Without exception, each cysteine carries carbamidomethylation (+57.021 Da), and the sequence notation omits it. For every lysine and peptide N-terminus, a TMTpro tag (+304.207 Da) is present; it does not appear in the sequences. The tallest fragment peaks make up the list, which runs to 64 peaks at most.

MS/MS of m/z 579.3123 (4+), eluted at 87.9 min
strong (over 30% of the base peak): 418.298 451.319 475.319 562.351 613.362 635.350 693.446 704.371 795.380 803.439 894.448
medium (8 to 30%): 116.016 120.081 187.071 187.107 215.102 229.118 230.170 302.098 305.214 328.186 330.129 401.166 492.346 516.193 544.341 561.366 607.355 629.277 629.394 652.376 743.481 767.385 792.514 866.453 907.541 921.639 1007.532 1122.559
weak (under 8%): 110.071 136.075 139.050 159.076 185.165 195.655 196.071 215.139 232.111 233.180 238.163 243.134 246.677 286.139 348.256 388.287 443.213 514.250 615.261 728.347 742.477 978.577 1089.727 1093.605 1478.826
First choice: LGCCVIDVDADVLEK
How sure: 99%
Mods: only the fixed ones | Molecular formula: C87[13C]14H170N20[15N]4O32S2 | Explained intensity: 66% | Protein: Threonine synthase-like 1 (Thnsl1, E9PTK4) | Protein positions: 79-93 | Organism: Rattus norvegicus | Neutral mass: 2313.220 Da | Order not fixed by the main ion series: L13-E14
Ion assignments: y1 (451.319), b4 (795.380), b5 (894.448), y3 (693.446), y2-H2O (562.351), b3 (635.350), b2 (475.319), b1 (418.298), b7 (1122.559), b6 (1007.532), internal-DVDA (401.166), internal-DAD (302.098), internal-DV-CO (187.107), a5 (866.453), whole tag (305.214), internal-DV (215.102), internal-DVD (330.129), a4 (767.385), y4 (792.514), y5 (907.541), internal-ID (229.118), a3 (607.355), internal-VID (328.186), internal-DA (187.071), internal-IDVD (443.213), internal-VDA (286.139), y7 (1093.605), internal-LE-CO (215.139), internal-LE (243.134), y6 (978.577), internal-DA-CO (159.076)

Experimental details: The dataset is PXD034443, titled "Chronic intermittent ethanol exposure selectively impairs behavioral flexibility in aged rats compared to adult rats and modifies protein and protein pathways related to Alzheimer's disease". Origin (species): Rattus norvegicus. Sample conditions: material: hippocampus; time: aged (70 weeks old at start); tmt mix: ethanol gavage and water gavage rats; fraction: 22. Digested with trypsin. Source instrument: Q Exactive HF.